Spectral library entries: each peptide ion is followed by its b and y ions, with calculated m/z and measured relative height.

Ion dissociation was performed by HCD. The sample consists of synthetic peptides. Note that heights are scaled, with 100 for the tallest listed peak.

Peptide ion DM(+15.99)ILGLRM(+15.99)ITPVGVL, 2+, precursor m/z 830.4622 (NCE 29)
132.102	5	y(1)
231.170	8	y(2)
263.070	43	b(2)
288.192	5	y(3)
376.154	34	b(3)
387.260	1	y(4)
481.744	8	b(8)^2
484.313	60	y(5)
489.238	8	b(4)
538.286	5	b(9)^2
546.259	4	b(5)
585.361	14	y(6)
588.809	41	b(10)^2
637.336	18	b(11)^2
659.343	4	b(6)
686.870	8	b(12)^2
715.381	25	b(13)^2
764.915	7	b(14)^2
815.444	5	b(7)
962.480	4	b(8)
1001.581	5	y(9)
1075.564	20	b(9)
1114.665	2	y(10)
1171.687	13	y(11)
1176.612	100	b(10)
1284.771	7	y(12)
1372.733	12	b(12)
1397.855	2	y(13)
1429.754	17	b(13)

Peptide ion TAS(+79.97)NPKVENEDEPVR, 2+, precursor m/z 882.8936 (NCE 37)
173.092	9	b(2)
175.119	31	y(1)
371.240	40	y(3)
500.283	57	y(4)
607.804	12	y(10)^2
615.310	20	y(5)
656.331	42	y(11)^2
713.352	11	y(12)^2
744.352	12	y(6)
858.395	30	y(7)
987.438	86	y(8)
1086.506	100	y(9)
1214.601	22	y(10)
1311.654	53	y(11)

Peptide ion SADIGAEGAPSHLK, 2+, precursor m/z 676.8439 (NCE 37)
147.113	3	y(1)
159.076	32	b(2)
260.197	4	y(2)
274.103	100	b(3)
387.187	2	b(4)
397.256	13	y(3)
444.209	3	b(5)
484.288	4	y(4)
515.246	2	b(6)
581.341	50	y(5)
652.378	6	y(6)
709.399	28	y(7)
838.442	17	y(8)
909.479	13	y(9)
966.500	50	y(10)
1079.584	4	y(11)
1194.611	2	y(12)

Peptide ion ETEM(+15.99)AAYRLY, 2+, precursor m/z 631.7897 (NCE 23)
182.081	29	y(1)
231.098	10	b(2)
295.165	32	y(2)
360.140	7	b(3)
451.266	73	y(3)
452.223	19	y(7)^2
484.711	32	b(8)^2
507.176	8	b(4)
516.745	30	y(8)^2
541.253	31	b(9)^2
567.268	9	y(9)^2
578.213	11	b(5)
614.330	100	y(4)
649.250	13	b(6)
685.367	96	y(5)
756.404	80	y(6)
812.313	8	b(7)
903.439	33	y(7)
968.414	20	b(8)
1032.482	20	y(8)
1081.498	9	b(9)
1133.530	1	y(9)

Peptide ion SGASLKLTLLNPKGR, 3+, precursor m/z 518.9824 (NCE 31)
145.061	4	b(2)
175.119	1	y(1)
216.098	2	b(3)
232.140	2	y(2)
286.169	38	y(5)^2
342.711	5	y(6)^2
379.724	2	b(8)^2
416.214	2	b(5)
544.309	2	b(6)
571.331	100	y(5)
657.393	5	b(7)
670.425	2	y(12)^2
684.415	8	y(6)
705.943	2	y(13)^2
734.454	2	y(14)^2
758.441	12	b(8)
797.499	2	y(7)
871.525	24	b(9)
898.547	2	y(8)
984.609	4	b(10)
1011.631	1	y(9)

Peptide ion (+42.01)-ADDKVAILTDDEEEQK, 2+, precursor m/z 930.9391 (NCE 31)
147.113	11	y(1)
229.082	10	b(2)
275.171	24	y(2)
344.109	14	b(3)
404.214	16	y(3)
472.204	21	b(4)
533.257	24	y(4)
571.272	100	b(5)
642.309	56	b(6)
662.299	27	y(5)
755.393	22	b(7)
759.388	5	y(13)^2
777.326	24	y(6)
868.477	8	b(8)
892.353	24	y(7)
993.401	60	y(8)
1106.485	89	y(9)
1199.579	5	b(11)
1219.569	39	y(10)
1290.606	89	y(11)
1389.674	33	y(12)